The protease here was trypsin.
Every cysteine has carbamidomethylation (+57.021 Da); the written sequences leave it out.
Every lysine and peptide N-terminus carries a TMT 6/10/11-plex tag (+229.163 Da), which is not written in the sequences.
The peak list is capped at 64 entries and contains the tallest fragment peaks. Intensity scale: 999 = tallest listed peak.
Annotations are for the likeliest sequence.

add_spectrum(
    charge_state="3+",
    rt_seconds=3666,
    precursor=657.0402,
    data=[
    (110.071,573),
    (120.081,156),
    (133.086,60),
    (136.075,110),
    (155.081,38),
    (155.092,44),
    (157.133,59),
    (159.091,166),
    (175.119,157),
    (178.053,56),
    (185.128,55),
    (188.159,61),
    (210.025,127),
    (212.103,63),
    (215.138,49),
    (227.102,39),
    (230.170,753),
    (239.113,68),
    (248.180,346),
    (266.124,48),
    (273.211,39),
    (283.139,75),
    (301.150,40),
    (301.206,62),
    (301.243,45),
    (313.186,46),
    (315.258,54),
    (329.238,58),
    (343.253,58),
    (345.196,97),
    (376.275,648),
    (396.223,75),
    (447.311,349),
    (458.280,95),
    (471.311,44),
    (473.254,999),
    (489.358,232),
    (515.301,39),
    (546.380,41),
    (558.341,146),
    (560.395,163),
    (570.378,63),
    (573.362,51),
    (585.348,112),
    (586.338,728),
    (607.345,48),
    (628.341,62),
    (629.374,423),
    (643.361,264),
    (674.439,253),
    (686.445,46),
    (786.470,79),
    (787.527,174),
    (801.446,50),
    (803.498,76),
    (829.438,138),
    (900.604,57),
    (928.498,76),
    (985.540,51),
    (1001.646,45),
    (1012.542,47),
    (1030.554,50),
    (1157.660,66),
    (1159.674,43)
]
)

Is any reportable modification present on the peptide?
No reportable modification.

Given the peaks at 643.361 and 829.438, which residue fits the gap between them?
The gap amounts to 186.077; the matching residue is tryptophan (W) at residue mass 186.079.

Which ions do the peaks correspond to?
H immonium at 110.071, W immonium at 159.091, whole tag at 230.170, a1 at 315.258, b1 at 343.253, y1 at 376.275, b2 at 458.280, y2 at 489.358, b3 at 515.301, b4 at 643.361, y4-NH3 at 786.470, a5 at 801.446, y4 at 803.498, b5 at 829.438, b6 at 928.498

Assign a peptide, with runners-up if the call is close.
IDGQWVTHQWLK (near certain, 99%)